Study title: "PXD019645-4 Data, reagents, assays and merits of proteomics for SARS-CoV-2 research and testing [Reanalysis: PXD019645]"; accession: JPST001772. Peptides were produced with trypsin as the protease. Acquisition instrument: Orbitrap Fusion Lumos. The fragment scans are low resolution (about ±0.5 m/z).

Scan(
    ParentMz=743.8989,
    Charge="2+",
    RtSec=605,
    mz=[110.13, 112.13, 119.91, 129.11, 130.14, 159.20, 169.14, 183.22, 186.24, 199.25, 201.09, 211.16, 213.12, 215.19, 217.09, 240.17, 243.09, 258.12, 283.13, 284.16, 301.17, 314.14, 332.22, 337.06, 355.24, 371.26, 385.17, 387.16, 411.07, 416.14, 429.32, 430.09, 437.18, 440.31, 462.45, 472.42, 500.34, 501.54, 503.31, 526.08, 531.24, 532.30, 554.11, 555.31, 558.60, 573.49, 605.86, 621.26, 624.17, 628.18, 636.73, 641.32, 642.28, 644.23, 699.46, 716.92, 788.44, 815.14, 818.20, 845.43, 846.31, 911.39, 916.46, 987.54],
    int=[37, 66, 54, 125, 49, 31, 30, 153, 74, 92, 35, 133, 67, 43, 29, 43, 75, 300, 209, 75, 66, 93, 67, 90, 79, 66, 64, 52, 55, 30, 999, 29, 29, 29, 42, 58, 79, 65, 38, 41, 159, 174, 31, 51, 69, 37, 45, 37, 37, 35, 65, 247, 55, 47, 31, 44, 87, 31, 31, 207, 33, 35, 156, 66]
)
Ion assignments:
m/z 332.22: y3 +GKK
m/z 429.32: y4 +P
m/z 641.32: y6 +PD
m/z 788.44: y7 +F
m/z 845.43: y8 +G
m/z 916.46: y9 +A
m/z 987.54: y10 +A
m/z 258.12: b3 +SGI
m/z 371.26: b4 +L
m/z 500.34: b5 +E
m/z 699.46: b8 +AAG
m/z 129.11: y1-H2O
m/z 314.14: y3-H2O
m/z 240.17: b3-H2O
Peptide: SGILEAAGFPDPGKK (prob. 0.99)
Mods: none; Precursor mass error: +0.3 ppm; Neutral mass: 1485.783 Da; Stretches of unproven order: S1-I3, P10-D11, G13-K15